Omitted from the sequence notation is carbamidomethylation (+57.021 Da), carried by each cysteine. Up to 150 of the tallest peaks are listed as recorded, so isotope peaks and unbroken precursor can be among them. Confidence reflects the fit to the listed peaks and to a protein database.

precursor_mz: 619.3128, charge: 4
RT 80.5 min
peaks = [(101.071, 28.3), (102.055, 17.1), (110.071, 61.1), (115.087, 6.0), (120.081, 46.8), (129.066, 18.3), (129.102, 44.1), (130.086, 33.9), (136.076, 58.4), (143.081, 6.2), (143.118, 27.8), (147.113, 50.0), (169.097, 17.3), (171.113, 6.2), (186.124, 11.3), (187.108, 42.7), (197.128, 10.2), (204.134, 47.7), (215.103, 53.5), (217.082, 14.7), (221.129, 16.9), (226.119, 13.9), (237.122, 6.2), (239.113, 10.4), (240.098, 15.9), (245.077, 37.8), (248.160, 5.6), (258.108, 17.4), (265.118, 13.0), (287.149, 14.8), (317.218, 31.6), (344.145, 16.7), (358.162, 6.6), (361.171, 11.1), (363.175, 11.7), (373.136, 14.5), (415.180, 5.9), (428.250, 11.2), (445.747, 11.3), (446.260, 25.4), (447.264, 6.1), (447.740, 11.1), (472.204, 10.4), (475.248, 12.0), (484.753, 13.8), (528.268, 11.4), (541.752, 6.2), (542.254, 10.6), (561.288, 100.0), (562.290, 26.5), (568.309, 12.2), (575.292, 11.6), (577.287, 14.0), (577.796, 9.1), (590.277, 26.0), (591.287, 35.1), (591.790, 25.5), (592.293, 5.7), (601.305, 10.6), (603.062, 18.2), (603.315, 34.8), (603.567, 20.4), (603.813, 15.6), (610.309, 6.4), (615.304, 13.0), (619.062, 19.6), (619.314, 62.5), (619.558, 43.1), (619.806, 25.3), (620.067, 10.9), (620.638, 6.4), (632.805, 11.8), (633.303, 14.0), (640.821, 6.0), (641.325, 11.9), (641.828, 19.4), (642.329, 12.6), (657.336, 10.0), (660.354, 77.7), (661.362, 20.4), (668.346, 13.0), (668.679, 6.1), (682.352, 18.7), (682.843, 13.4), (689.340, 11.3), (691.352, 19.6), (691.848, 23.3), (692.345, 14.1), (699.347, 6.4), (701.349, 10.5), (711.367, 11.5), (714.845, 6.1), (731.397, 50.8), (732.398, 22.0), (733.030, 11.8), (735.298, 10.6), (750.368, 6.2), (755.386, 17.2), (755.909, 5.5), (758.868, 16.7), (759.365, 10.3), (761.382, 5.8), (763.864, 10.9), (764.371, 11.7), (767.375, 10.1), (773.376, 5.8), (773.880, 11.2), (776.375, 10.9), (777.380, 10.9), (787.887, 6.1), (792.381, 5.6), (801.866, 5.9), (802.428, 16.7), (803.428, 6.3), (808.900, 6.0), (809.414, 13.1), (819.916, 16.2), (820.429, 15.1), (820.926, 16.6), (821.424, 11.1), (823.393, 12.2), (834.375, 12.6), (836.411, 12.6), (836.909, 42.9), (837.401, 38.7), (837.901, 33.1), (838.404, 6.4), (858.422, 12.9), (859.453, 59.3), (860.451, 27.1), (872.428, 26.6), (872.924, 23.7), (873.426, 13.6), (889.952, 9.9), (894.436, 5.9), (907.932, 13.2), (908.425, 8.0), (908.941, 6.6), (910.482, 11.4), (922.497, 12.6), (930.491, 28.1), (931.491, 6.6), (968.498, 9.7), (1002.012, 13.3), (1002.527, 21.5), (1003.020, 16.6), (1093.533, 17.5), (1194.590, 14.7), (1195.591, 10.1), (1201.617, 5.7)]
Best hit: VDEQPQHPLHVTYAGAAVDELGK
Estimated confidence: secure
Calculated mass: 2473.2238 Da; Intensity explained: 61%; Bond coverage: 18 of 22; Protein match: Phosphatidylethanolamine-binding protein 1 (PEBP1, P30086); Residues: 17-39; Taxon: Homo sapiens; Precursor neutral mass: 2473.222 Da; Stretches of unproven order: P5-H7, P8-H10
Ions assigned: 101.071 -> immonium Q | 102.055 -> immonium E | 110.071 -> immonium H | 115.087 -> internal-AA-CO | 129.066 -> internal-AG | 129.102 -> y1-H2O+ | 130.086 -> y1-NH3+ | 136.076 -> immonium Y | 143.081 -> internal-AA | 143.118 -> internal-AV-CO | 147.113 -> y1+ | 171.113 -> internal-AV | 186.124 -> y2-H2O+ | 187.108 -> a2+ | 204.134 -> y2+ | 215.103 -> b2+ | 217.082 -> internal-DE-CO | 226.119 -> internal-QP | 237.122 -> internal-TY-CO | 240.098 -> internal-EQ-H2O | 245.077 -> internal-DE | 258.108 -> internal-EQ | 265.118 -> internal-TY | 317.218 -> y3+ | 344.145 -> b3+ | 358.162 -> internal-DEL | 363.175 -> internal-PQH | 373.136 -> internal-DEQ | 415.180 -> internal-AVDE | 428.250 -> y4-H2O+ | 446.260 -> y4+ | 447.264 -> y4+ iso1 | 472.204 -> b4+ | 561.288 -> y5+ | 562.290 -> y5+ iso1 | 591.287 -> b10++ | 591.790 -> b10++ iso1 | 592.293 -> b10++ iso2 | 619.314 -> precursor++++ | 640.821 -> b11++ | 660.354 -> y6+ | 661.362 -> y6+ iso1 | 668.346 -> y19+++ | 668.679 -> y19+++ iso1 | 682.352 -> b12-H2O++ | 682.843 -> b12-NH3++ | 691.352 -> b12++ | 691.848 -> b12++ iso1 | 692.345 -> b12++ iso2 | 731.397 -> y7+ | 732.398 -> y7+ iso1 | 763.864 -> b13-H2O++ | 764.371 -> b13-NH3++ | 792.381 -> y22+++ | 802.428 -> y8+ | 803.428 -> y8+ iso1 | 820.926 -> y16++ | 821.424 -> y16++ iso1 | 834.375 -> b7+ | 836.909 -> b15++ | 859.453 -> y9+ | 860.451 -> y9+ iso1 | 872.428 -> b16++ | 872.924 -> b16++ iso1 | 873.426 -> b16++ iso2 | 907.932 -> b17++ | 908.425 -> b17++ iso1 | 930.491 -> y10+ | 931.491 -> y10+ iso1 | 1002.012 -> y19++ | 1194.590 -> y12+ | 1195.591 -> y12+ iso1

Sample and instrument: The analysed material came from Homo sapiens. Sample details: method: Q Exactive, LC-MS/MS. How were the ions fragmented? By HCD.